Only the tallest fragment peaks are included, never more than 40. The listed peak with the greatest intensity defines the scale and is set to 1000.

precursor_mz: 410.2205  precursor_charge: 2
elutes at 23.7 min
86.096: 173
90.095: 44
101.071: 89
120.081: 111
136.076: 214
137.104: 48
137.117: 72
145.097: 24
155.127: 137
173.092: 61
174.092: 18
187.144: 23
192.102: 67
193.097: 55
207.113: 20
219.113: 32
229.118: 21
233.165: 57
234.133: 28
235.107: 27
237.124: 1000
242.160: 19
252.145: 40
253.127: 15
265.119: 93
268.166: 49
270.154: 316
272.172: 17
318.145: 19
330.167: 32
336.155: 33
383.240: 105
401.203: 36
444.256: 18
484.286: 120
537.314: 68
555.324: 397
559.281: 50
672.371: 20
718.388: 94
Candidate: TYATIDK[Label:13C(6)15N(2)] (confidence 99%)
Matched intensity: 81%; Bonds covered: 6 of 6; From protein: Conserved oligomeric Golgi complex subunit 2 (COG2, Q14746); Protein positions: 233-239; Species: Homo sapiens; Residues the ladder does not order: none
Marked peaks:
Imm-L/I	86.096
Imm-Y	136.076
y1-H2O	137.117
internal-AT-CO	145.097
y1	155.127
internal-AT	173.092
internal-YA-CO	207.113
internal-ID	229.118
y4-NH3++	234.133
internal-YA	235.107
a2	237.124
y2-H2O	252.145
y2-NH3	253.127
b2	265.119
y2	270.154
b3-H2O	318.145
internal-TID	330.167
b3	336.155
y3	383.240
internal-ATID	401.203
y4	484.286
y5-H2O	537.314
y5	555.324
y6	718.388

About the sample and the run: The sample was taken from Homo sapiens. Conditions of this sample: strain: HAP1; material: cells; dose: 5 µM; time: 4 hours; extract: diGly (ubiquitin remnant) peptide enrichment. Cleavage enzyme: trypsin. Spectra were acquired by HCD fragmentation; the instrument was Q Exactive Plus.